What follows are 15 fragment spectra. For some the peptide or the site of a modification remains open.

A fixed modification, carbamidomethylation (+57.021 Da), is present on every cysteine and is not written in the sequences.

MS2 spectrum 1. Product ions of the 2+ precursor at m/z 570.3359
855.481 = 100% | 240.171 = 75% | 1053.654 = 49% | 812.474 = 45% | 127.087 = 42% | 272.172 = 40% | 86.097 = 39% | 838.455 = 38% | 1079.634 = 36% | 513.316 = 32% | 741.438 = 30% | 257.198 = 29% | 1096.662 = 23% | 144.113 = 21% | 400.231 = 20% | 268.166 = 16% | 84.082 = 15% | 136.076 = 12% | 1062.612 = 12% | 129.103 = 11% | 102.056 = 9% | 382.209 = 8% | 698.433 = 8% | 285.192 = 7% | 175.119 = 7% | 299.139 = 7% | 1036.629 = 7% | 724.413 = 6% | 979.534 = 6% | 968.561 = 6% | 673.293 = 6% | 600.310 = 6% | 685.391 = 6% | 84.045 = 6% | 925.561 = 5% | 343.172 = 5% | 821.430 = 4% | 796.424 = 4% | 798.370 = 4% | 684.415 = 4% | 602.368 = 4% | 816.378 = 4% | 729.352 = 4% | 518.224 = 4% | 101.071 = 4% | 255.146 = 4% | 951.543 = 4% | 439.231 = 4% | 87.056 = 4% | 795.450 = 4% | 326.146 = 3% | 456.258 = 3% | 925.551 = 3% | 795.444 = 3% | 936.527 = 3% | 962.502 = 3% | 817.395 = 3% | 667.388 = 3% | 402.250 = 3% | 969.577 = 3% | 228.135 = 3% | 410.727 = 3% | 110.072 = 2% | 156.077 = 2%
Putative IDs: none found

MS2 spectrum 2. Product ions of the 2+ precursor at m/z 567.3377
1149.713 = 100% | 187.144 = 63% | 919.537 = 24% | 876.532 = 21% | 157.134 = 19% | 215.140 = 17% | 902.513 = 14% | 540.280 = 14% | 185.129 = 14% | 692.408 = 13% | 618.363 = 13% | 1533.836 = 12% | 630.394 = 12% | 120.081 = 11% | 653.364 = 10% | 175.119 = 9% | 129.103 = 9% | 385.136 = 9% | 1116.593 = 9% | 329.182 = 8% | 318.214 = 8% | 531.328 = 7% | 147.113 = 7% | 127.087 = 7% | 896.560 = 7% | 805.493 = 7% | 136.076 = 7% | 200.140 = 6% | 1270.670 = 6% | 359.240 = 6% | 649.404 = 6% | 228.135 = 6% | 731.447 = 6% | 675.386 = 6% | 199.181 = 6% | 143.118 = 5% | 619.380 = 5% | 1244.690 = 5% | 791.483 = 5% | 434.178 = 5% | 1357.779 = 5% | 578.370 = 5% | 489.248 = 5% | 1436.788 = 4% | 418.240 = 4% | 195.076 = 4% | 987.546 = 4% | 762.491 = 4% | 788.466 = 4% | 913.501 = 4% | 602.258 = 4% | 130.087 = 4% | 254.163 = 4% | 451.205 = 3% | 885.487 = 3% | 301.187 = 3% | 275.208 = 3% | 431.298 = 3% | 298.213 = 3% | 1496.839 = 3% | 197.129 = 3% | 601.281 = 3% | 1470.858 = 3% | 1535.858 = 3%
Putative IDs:
1) TLNLNFIK[+43.0058]K (90%)
Bond coverage: 7 of 8
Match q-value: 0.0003
Matched peaks: 187.144 -> a2 | 919.537 -> y7 | 215.140 -> b2 | 902.513 -> y7-NH3 | 692.408 -> y5 | 120.081 -> immonium F | 129.103 -> y1-H2O | 329.182 -> b3 | 318.214 -> y2 | 147.113 -> y1 | 805.493 -> y6 | 675.386 -> y5-NH3 | 578.370 -> y4 | 489.248 -> internal-NLNF | 788.466 -> y6-NH3 | 130.087 -> y1-NH3 | 301.187 -> a3 | 431.298 -> y3 | 197.129 -> b2-H2O

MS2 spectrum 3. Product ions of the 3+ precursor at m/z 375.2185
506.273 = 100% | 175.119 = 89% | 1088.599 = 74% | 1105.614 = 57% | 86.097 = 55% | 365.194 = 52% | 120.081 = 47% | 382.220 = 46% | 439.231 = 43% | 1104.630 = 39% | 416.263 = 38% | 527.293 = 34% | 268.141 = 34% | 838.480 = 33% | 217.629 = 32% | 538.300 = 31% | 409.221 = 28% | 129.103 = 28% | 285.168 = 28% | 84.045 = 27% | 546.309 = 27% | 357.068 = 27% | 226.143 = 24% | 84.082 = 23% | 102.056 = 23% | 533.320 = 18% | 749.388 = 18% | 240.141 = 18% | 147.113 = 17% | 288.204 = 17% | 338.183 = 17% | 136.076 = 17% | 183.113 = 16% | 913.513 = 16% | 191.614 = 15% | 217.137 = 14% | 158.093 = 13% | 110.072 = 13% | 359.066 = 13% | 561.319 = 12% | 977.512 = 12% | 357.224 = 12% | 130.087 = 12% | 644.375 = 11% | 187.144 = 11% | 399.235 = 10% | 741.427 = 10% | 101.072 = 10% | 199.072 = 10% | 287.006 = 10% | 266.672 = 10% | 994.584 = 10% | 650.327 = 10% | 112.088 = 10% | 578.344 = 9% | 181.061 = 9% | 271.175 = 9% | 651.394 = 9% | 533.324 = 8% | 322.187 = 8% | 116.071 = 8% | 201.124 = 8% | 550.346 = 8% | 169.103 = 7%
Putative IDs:
1) QRPPVEQLR picked at isotope +1 (99%)
Bond coverage: 8 of 8
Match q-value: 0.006
Matched peaks: 175.119 -> y1 | 86.097 -> immonium L/I | 365.194 -> b3-NH3 | 382.220 -> b3 | 416.263 -> y3 | 527.293 -> y4-H2O | 268.141 -> b2-NH3 | 838.480 -> y7 | 409.221 -> b7-H2O^2 | 285.168 -> b2 | 84.045 -> immonium E-H2O | 102.056 -> immonium E | 240.141 -> b4^2 | 288.204 -> y2 | 191.614 -> b3^2 | 158.093 -> y1-NH3 | 561.319 -> b5-NH3 | 644.375 -> y5 | 399.235 -> y3-NH3 | 741.427 -> y6 | 101.072 -> a1 | 994.584 -> y8 | 112.088 -> immonium R-NH3 | 578.344 -> b5 | 271.175 -> y2-NH3 | 550.346 -> a5

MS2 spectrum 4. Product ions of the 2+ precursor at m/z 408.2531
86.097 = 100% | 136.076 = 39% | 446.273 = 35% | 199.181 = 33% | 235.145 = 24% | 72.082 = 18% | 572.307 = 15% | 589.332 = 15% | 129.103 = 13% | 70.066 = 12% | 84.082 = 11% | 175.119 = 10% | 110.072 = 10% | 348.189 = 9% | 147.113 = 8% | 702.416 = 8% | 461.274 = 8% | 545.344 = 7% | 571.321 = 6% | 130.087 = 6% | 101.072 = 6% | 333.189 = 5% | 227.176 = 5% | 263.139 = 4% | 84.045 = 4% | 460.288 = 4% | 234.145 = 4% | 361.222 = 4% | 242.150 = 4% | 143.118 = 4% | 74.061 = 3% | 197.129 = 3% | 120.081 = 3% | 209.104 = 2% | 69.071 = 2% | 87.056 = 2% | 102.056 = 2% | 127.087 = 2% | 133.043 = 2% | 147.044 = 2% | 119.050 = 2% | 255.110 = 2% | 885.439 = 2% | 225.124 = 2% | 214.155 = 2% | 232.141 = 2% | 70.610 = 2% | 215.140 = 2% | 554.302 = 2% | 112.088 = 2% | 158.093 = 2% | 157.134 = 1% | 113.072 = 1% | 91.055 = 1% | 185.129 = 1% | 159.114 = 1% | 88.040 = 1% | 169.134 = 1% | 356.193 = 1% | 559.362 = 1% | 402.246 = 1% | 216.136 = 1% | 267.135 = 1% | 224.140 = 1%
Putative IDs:
1) IIQINSK (90%)
Bond coverage: 6 of 6
Matched peaks: 86.097 -> immonium L/I | 199.181 -> a2 | 572.307 -> y5-NH3 | 589.332 -> y5 | 129.103 -> y1-H2O | 84.082 -> immonium K-NH3 | 348.189 -> y3 | 147.113 -> y1 | 702.416 -> y6 | 461.274 -> y4 | 571.321 -> y5-H2O | 130.087 -> y1-NH3 | 101.072 -> immonium Q | 227.176 -> b2 | 84.045 -> immonium Q-NH3 | 234.145 -> y2 | 242.150 -> internal-IQ | 87.056 -> immonium N | 214.155 -> internal-IQ-CO | 356.193 -> internal-QIN | 216.136 -> y2-H2O

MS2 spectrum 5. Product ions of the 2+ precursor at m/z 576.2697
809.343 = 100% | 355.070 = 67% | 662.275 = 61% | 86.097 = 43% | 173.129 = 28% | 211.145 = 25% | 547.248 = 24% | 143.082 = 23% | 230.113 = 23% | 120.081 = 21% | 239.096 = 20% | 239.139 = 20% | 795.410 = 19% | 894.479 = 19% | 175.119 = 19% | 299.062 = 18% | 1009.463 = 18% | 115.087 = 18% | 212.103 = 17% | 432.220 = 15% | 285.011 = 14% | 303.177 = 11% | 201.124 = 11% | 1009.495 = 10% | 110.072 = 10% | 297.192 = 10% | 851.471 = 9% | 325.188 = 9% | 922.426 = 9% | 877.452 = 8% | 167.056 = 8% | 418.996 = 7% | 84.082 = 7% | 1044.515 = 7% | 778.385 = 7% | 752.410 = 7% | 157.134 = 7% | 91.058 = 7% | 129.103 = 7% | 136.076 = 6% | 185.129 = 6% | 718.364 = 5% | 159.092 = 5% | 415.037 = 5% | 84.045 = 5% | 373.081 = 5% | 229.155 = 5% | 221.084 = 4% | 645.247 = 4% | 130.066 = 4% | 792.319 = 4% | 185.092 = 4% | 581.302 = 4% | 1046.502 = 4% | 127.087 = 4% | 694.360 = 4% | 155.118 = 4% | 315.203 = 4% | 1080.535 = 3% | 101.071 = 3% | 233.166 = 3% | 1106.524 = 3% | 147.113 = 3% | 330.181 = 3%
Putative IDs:
1) AASLFS[+27.9949]DEQR (90%)
Bond coverage: 8 of 9
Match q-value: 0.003
Matched peaks: 809.343 -> y6 | 662.275 -> y5 | 86.097 -> immonium L/I | 173.129 -> internal-SL-CO | 547.248 -> y4 | 143.082 -> b2 | 230.113 -> b3 | 120.081 -> immonium F | 175.119 -> y1 | 1009.463 -> y8 | 115.087 -> a2 | 212.103 -> b3-H2O | 432.220 -> y3 | 303.177 -> y2 | 201.124 -> internal-SL | 325.188 -> b4-H2O | 922.426 -> y7 | 84.045 -> immonium E-H2O | 645.247 -> y5-NH3 | 792.319 -> y6-NH3 | 101.071 -> immonium Q

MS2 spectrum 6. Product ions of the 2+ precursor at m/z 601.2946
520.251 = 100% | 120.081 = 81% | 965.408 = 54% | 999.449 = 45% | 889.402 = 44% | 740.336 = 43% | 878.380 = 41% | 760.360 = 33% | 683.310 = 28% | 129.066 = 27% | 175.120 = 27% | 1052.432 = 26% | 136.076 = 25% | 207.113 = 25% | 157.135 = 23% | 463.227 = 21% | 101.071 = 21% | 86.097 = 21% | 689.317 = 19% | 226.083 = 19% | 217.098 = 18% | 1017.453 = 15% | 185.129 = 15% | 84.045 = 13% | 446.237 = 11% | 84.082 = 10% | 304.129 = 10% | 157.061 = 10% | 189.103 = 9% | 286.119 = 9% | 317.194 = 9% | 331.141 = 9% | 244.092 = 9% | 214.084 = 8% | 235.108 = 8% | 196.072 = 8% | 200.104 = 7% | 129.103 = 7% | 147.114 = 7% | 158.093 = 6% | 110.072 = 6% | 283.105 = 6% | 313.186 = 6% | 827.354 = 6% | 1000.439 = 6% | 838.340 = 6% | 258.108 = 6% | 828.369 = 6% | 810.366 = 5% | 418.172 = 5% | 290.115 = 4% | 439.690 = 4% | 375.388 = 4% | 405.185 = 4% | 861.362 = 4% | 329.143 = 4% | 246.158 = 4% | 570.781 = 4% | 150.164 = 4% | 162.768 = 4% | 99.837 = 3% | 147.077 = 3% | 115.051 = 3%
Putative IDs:
1) LAQEAS[+27.9949]QEAAR (90%)
Bond coverage: 8 of 10
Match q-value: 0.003
Matched peaks: 999.449 -> y9-H2O | 889.402 -> y8 | 760.360 -> y7 | 175.120 -> y1 | 157.135 -> a2 | 101.071 -> immonium Q | 86.097 -> immonium L/I | 689.317 -> y6 | 1017.453 -> y9 | 185.129 -> b2 | 84.045 -> immonium E-H2O | 446.237 -> y4 | 317.194 -> y3 | 158.093 -> y1-NH3 | 313.186 -> b3 | 1000.439 -> y9-NH3 | 329.143 -> internal-AQE | 246.158 -> y2

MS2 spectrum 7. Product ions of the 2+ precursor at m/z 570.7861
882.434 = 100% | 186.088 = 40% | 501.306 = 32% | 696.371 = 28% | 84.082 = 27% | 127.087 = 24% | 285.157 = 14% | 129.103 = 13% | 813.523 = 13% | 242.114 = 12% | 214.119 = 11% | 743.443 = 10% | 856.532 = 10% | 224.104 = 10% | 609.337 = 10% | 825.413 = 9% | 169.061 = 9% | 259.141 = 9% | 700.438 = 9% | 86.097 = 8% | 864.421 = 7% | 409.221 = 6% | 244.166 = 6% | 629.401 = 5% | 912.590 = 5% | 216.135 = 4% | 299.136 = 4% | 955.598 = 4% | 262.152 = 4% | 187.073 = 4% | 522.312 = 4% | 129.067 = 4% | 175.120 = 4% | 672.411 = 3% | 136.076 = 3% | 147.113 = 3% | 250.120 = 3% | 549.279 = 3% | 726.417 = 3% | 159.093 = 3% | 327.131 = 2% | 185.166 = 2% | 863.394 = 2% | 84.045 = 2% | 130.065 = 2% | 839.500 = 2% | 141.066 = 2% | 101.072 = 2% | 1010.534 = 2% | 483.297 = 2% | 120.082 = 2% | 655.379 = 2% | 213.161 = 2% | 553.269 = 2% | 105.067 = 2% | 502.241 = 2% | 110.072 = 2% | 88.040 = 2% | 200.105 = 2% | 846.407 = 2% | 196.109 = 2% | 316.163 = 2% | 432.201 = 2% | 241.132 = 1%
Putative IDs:
1) SK[+43.0058]GESSLFSR (80%)
2) [+43.0058]-SKGESSLFSR (10%)
The doubt is over which residue is modified.
Matched peaks under the best match: 882.434 -> y8 | 696.371 -> y6 | 242.114 -> b2-NH3 | 609.337 -> y5 | 825.413 -> y7 | 259.141 -> b2 | 86.097 -> immonium L/I | 864.421 -> y8-H2O | 409.221 -> y3 | 299.136 -> b3-NH3 | 262.152 -> y2 | 175.120 -> y1 | 84.045 -> immonium E-H2O | 120.082 -> immonium F | 316.163 -> b3 | 241.132 -> b2-H2O

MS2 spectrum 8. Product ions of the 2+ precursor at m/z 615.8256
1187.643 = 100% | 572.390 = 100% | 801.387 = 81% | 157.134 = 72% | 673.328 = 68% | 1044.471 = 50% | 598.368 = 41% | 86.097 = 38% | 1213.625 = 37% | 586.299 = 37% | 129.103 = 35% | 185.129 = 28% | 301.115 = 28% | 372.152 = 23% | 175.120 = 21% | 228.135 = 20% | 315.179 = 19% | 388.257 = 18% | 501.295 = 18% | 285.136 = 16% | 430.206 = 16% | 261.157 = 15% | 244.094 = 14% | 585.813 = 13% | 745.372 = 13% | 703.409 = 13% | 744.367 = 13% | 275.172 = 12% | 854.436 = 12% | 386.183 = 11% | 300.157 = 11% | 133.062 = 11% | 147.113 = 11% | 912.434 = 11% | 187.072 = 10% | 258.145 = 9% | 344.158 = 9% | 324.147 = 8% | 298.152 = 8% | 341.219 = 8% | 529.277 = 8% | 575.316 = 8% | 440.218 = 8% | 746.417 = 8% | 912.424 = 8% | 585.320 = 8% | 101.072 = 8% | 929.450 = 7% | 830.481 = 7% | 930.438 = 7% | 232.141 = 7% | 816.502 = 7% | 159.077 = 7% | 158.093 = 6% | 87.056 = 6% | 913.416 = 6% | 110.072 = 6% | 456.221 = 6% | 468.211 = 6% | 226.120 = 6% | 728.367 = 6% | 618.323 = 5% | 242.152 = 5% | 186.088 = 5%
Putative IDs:
1) GENALKDAK[+43.0058]NK (35%)
Matched peaks: 86.097 -> immonium L/I | 129.103 -> y1-H2O | 301.115 -> b3 | 372.152 -> b4 | 261.157 -> y2 | 147.113 -> y1 | 187.072 -> b2 | 344.158 -> a4 | 746.417 -> y6 | 159.077 -> a2 | 87.056 -> immonium N | 468.211 -> b5-NH3 | 728.367 -> b7 | 618.323 -> y5

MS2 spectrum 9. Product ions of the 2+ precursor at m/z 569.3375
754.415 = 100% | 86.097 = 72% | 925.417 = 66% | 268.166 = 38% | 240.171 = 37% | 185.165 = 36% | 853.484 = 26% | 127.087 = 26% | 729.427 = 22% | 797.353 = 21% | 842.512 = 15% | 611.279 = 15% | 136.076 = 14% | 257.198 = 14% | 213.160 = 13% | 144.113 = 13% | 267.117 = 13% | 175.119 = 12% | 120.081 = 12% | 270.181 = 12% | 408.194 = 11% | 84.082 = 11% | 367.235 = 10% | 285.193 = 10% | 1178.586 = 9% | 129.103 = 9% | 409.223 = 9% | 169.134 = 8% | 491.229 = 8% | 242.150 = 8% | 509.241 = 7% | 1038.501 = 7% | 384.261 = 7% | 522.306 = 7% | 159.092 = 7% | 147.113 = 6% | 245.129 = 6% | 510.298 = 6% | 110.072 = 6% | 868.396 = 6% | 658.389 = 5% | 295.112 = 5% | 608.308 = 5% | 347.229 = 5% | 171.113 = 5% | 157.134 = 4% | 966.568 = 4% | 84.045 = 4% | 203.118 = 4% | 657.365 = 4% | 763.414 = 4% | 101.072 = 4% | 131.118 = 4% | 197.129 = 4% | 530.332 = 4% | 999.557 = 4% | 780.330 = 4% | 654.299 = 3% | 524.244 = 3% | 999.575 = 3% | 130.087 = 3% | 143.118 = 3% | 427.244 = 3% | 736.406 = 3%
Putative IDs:
1) K[+43.0058]LVPFYTVK (90%)
Bond coverage: 7 of 8
Matched peaks: 754.415 -> y6 | 86.097 -> immonium L/I | 268.166 -> b2-NH3 | 185.165 -> internal-LV-CO | 853.484 -> y7 | 136.076 -> immonium Y | 257.198 -> a2 | 213.160 -> internal-LV | 144.113 -> a1 | 120.081 -> immonium F | 408.194 -> internal-PFY | 84.082 -> immonium K-NH3 | 367.235 -> b3-NH3 | 285.193 -> b2 | 129.103 -> y1-H2O | 169.134 -> internal-VP-CO | 509.241 -> internal-PFYT | 384.261 -> b3 | 147.113 -> y1 | 245.129 -> internal-PF | 510.298 -> y4 | 608.308 -> internal-PFYTV | 347.229 -> y3 | 966.568 -> y8 | 657.365 -> y5 | 197.129 -> internal-VP | 130.087 -> y1-NH3 | 427.244 -> y7^2 | 736.406 -> y6-H2O

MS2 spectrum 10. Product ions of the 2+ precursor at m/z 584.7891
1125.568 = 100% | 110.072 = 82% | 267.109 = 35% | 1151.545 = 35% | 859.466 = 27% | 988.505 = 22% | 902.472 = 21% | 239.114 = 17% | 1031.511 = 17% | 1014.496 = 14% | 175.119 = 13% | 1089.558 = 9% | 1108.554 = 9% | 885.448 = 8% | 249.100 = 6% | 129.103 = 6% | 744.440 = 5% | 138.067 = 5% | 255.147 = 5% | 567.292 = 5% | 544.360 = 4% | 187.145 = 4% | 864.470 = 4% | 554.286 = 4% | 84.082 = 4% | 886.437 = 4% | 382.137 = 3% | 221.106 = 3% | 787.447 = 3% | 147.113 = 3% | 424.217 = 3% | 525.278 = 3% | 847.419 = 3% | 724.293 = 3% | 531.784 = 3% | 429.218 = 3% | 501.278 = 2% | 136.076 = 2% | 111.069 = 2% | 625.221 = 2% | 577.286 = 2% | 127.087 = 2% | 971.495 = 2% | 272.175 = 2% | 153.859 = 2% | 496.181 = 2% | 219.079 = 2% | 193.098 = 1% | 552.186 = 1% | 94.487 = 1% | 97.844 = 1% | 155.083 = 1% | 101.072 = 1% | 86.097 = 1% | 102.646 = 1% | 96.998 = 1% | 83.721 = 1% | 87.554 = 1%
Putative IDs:
1) HEDNEVK[+43.0058]VR (90%)
Bond coverage: 7 of 8
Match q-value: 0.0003
Matched peaks: 110.072 -> immonium H | 267.109 -> b2 | 902.472 -> y7 | 239.114 -> a2 | 1031.511 -> y8 | 1014.496 -> y8-NH3 | 175.119 -> y1 | 885.448 -> y7-NH3 | 249.100 -> b2-H2O | 544.360 -> y4 | 382.137 -> b3 | 787.447 -> y6 | 724.293 -> b6 | 625.221 -> b5 | 496.181 -> b4

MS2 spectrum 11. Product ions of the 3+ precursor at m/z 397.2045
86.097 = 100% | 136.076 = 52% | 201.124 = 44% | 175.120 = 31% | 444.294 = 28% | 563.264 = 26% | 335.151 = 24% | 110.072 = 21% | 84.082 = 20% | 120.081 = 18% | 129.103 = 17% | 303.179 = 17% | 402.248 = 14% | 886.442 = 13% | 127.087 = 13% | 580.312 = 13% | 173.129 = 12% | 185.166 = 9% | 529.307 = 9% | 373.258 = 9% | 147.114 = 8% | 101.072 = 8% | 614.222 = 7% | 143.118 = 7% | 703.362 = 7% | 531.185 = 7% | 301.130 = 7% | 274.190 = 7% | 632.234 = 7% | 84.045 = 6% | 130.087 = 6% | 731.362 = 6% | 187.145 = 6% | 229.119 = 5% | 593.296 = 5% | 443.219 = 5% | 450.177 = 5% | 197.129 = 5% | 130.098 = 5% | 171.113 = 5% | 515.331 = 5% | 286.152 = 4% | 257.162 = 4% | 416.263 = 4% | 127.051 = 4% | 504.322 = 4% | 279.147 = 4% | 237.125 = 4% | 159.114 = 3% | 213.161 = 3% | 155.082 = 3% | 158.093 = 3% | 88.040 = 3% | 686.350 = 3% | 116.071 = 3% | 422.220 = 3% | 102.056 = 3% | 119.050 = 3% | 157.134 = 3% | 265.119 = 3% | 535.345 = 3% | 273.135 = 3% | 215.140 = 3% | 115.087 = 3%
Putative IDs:
1) HYDDTLAVVR picked at isotope +1 (99%)
Bond coverage: 7 of 9
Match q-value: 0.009
Matched peaks: 86.097 -> immonium L/I | 136.076 -> immonium Y | 175.120 -> y1 | 444.294 -> y4 | 110.072 -> immonium H | 373.258 -> y3 | 614.222 -> b5-H2O | 143.118 -> internal-AV-CO | 531.185 -> b4 | 301.130 -> b2 | 274.190 -> y2 | 632.234 -> b5 | 187.145 -> internal-TL-CO | 197.129 -> internal-TL-H2O | 171.113 -> internal-AV | 257.162 -> y2-NH3 | 158.093 -> y1-NH3 | 88.040 -> immonium D | 273.135 -> a2 | 215.140 -> internal-TL

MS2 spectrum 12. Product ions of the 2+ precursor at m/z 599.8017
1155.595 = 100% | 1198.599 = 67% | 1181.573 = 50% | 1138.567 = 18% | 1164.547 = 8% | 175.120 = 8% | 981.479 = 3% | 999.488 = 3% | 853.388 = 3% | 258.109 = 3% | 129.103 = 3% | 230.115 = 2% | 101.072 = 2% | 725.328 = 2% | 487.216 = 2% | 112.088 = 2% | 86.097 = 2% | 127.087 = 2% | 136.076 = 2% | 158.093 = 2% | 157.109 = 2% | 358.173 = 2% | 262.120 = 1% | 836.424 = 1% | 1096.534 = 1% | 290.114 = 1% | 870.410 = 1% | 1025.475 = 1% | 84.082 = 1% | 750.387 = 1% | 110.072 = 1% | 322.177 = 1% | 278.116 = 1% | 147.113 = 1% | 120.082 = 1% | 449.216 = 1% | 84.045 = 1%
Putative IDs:
1) RYEEFQK[+43.0058]R (40%)
Matched peaks: 1198.599 -> parent | 175.120 -> y1 | 853.388 -> b6 | 101.072 -> immonium Q | 725.328 -> b5 | 112.088 -> immonium R-NH3 | 136.076 -> immonium Y | 158.093 -> y1-NH3 | 157.109 -> y1-H2O | 1025.475 -> y7-NH3 | 750.387 -> y5 | 120.082 -> immonium F | 449.216 -> b3 | 84.045 -> immonium E-H2O

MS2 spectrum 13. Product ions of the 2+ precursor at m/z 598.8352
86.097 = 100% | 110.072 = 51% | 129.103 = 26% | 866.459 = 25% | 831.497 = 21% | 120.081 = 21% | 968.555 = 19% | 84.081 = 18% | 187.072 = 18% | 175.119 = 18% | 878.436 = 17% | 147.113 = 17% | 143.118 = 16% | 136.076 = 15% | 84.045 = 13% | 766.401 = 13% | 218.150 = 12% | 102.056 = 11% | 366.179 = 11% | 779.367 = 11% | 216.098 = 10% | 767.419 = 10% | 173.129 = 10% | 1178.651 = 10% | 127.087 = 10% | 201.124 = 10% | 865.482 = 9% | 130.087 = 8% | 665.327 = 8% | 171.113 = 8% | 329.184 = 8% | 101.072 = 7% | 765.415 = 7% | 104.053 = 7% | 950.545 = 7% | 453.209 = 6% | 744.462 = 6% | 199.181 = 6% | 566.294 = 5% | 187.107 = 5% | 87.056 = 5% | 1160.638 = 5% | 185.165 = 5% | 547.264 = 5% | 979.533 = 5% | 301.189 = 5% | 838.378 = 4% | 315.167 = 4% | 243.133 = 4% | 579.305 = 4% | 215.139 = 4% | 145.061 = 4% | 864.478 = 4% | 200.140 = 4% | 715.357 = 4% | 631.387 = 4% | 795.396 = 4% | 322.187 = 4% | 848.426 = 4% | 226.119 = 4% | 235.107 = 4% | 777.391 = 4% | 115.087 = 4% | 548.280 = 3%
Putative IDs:
1) [+27.9949]-TVHSLTQALAK (65%)
2) T[+27.9949]VHSLTQALAK (20%)
The doubt is over which residue is modified.
Matched peaks under the best match: 86.097 -> immonium L/I | 110.072 -> immonium H | 129.103 -> y1-H2O | 831.497 -> y8 | 968.555 -> y9 | 84.081 -> immonium K-NH3 | 147.113 -> y1 | 84.045 -> immonium Q-NH3 | 218.150 -> y2 | 102.056 -> a1 | 366.179 -> b3 | 201.124 -> a2 | 130.087 -> y1-NH3 | 101.072 -> immonium Q | 950.545 -> y9-H2O | 453.209 -> b4 | 744.462 -> y7 | 566.294 -> b5 | 215.139 -> internal-LT | 200.140 -> y2-H2O | 795.396 -> b7 | 848.426 -> b8-H2O | 777.391 -> b7-H2O | 548.280 -> b5-H2O

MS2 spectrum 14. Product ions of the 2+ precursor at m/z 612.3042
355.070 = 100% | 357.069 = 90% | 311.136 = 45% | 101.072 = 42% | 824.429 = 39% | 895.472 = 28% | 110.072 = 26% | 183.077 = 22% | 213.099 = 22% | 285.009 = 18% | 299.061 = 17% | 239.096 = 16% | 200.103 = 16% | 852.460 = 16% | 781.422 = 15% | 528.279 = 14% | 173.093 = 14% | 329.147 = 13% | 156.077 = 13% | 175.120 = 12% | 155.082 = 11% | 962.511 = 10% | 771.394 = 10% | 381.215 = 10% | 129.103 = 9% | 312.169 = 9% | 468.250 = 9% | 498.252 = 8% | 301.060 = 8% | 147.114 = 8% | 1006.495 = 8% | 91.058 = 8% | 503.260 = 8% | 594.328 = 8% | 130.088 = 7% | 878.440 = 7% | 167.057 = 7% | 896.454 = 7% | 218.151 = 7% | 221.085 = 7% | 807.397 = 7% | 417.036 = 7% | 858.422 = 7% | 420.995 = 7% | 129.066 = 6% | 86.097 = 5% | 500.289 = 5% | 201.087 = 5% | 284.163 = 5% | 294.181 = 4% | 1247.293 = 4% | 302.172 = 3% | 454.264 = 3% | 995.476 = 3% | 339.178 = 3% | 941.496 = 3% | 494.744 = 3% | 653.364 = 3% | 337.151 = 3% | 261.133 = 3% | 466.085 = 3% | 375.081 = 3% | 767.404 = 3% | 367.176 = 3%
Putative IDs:
1) EAQAGNTK[+43.0058]YAK (90%)
Bond coverage: 8 of 10
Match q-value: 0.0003
Matched peaks: 311.136 -> b3-H2O | 101.072 -> immonium Q | 824.429 -> y7 | 895.472 -> y8 | 183.077 -> b2-H2O | 173.093 -> a2 | 329.147 -> b3 | 381.215 -> y3 | 129.103 -> y1-H2O | 147.114 -> y1 | 1006.495 -> y9-NH3 | 503.260 -> y9-H2O^2 | 130.088 -> y1-NH3 | 878.440 -> y8-NH3 | 218.151 -> y2 | 807.397 -> y7-NH3 | 201.087 -> b2 | 653.364 -> y5 | 767.404 -> y6

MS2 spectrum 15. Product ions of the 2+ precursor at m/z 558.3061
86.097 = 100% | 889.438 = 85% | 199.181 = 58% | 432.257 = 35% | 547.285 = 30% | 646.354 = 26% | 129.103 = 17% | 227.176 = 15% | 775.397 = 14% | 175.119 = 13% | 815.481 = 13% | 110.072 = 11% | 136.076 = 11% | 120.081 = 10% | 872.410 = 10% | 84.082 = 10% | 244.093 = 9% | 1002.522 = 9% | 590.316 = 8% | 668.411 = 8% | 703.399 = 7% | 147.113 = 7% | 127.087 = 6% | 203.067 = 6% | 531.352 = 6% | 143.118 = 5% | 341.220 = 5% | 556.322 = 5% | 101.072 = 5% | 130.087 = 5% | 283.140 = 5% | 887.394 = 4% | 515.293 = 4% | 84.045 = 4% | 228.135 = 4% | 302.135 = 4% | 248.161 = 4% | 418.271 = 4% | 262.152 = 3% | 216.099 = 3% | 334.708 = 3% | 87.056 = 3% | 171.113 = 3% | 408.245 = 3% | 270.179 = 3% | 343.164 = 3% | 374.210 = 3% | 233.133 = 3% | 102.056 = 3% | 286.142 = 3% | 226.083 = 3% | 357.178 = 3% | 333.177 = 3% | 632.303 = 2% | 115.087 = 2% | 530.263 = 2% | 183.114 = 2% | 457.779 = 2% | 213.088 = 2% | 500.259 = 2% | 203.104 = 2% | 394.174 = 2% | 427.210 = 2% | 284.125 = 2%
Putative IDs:
1) IINEVN[+0.9840]GISR (99%)
Bond coverage: 8 of 9
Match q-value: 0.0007
Matched peaks: 86.097 -> immonium L/I | 889.438 -> y8 | 199.181 -> a2 | 432.257 -> y4 | 547.285 -> y5 | 646.354 -> y6 | 227.176 -> b2 | 775.397 -> y7 | 175.119 -> y1 | 872.410 -> y8-NH3 | 244.093 -> internal-NE | 1002.522 -> y9 | 143.118 -> internal-GI-CO | 341.220 -> b3 | 84.045 -> immonium E-H2O | 228.135 -> internal-IN | 262.152 -> y2 | 216.099 -> internal-NE-CO | 87.056 -> immonium N | 171.113 -> internal-GI | 343.164 -> internal-NEV | 102.056 -> immonium E | 286.142 -> internal-N[+0.9840]GI | 226.083 -> internal-NE-H2O | 357.178 -> internal-INE | 530.263 -> y5-NH3

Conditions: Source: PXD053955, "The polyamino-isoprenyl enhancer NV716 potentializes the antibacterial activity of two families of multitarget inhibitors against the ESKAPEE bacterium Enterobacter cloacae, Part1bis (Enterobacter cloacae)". Sample origin: Enterobacter cloacae. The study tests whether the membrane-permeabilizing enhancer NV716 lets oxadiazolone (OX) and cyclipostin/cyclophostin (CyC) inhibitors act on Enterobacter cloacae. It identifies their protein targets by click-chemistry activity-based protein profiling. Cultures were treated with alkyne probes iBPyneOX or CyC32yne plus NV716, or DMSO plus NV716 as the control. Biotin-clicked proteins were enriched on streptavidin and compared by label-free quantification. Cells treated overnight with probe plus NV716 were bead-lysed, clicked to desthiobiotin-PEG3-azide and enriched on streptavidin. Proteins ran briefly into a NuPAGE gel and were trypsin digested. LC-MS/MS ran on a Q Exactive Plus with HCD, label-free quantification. Protease for the digest: trypsin. The instrument was Q Exactive Plus. Processing: isotope clusters collapsed and converted to charge 1; other peaks left as measured.